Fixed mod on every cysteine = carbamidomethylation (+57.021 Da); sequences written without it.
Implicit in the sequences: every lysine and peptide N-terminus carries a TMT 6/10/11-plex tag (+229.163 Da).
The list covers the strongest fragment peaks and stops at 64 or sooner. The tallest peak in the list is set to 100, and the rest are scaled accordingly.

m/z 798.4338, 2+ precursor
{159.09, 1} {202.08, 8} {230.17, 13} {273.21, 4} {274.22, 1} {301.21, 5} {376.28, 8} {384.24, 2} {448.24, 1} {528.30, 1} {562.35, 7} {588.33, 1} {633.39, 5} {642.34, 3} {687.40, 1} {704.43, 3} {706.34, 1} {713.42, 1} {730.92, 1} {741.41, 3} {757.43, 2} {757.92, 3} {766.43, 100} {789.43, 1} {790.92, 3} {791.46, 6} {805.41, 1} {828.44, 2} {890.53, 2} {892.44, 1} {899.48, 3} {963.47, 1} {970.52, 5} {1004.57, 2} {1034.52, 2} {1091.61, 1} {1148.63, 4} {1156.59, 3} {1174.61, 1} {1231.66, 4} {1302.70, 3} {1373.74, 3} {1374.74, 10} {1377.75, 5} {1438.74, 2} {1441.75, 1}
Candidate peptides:
1. AM[Oxidation]GSNVSAAWK - 99%
Molecular formula: C64[13C]8H116N16[15N]2O20S; Calculated mass: 1594.8543 Da; Error: -0.8 ppm; Share of listed intensity explained: 81%; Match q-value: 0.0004; Precursor neutral mass: 1594.853 Da; Order not fixed by the main ion series: none
Matched peaks:
| m/z | ion |
|---|---|
| 159.09 | imm. W |
| 230.17 | cleaved tag |
| 273.21 | a1 |
| 301.21 | b1 |
| 376.28 | y1 |
| 384.24 | b2-CH4SO |
| 448.24 | b2 |
| 528.30 | b4-CH4SO |
| 562.35 | y2 |
| 633.39 | y3 |
| 642.34 | b5-CH4SO |
| 687.40 | y4-NH3 |
| 704.43 | y4 |
| 706.34 | b5 |
| 741.41 | b6-CH4SO |
| 766.43 | parent-CH4SO^2+ |
| 789.43 | parent-H2O^2+ |
| 791.46 | y5 |
| 805.41 | b6 |
| 828.44 | b7-CH4SO |
| 890.53 | y6 |
| 892.44 | b7 |
| 899.48 | b8-CH4SO |
| 963.47 | b8 |
| 970.52 | b9-CH4SO |
| 1004.57 | y7 |
| 1034.52 | b9 |
| 1091.61 | y8 |
| 1148.63 | y9 |
| 1156.59 | b10-CH4SO |
| 1231.66 | y10-CH4SO |

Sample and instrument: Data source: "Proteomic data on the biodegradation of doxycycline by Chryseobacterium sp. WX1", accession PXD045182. Derived from Chryseobacterium sp. P567. Recorded for this sample: strain: WX1; material: cells; time: 24 h; medium: doxycycline degradation medium. Proteolysis was carried out with trypsin. Spectra were recorded on Orbitrap Exploris 480 using HCD fragmentation.